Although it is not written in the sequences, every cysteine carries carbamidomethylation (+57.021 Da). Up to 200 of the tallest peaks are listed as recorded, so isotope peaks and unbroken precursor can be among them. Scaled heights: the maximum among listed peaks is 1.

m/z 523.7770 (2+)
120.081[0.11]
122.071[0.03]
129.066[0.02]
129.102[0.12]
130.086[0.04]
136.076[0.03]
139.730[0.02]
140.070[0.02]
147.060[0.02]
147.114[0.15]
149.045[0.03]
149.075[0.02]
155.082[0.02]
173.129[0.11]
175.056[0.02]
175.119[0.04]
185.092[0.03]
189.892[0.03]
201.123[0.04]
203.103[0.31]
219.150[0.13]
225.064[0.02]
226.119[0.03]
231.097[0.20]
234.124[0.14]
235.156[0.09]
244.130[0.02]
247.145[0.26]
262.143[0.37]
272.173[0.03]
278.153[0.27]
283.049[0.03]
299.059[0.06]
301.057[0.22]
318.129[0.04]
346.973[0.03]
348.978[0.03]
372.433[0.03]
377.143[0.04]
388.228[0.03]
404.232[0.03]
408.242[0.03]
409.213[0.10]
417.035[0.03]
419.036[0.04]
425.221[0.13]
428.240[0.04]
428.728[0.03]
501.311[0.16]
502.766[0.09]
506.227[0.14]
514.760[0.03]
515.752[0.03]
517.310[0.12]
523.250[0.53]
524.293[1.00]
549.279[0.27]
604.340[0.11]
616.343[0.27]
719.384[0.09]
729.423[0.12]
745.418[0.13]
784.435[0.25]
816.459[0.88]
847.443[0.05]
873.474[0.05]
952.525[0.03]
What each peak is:
y1 175.119
y3 388.228
y4 501.311
y5 616.343
y6 729.423
y7 816.459
b2 231.097
b3 318.129
a2 203.103
Top hit: TESIDLNVR
Conf.: 0.99
Calculated monoisotopic mass: 1045.5404 Da
Bond coverage: 6 of 8
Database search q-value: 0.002

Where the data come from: Species listed for the study: Spodoptera frugiperda and Trichoplusia ni. Conditions of this sample: strain: High Five; material: cells; extract: tryptic peptides, high pH reversed-phase prefractionated; method: MaxQuant Andromeda peak list, HCD FTMS. The digestion used trypsin. Where isotope peaks gave a fragment's charge, it was converted to its singly charged m/z.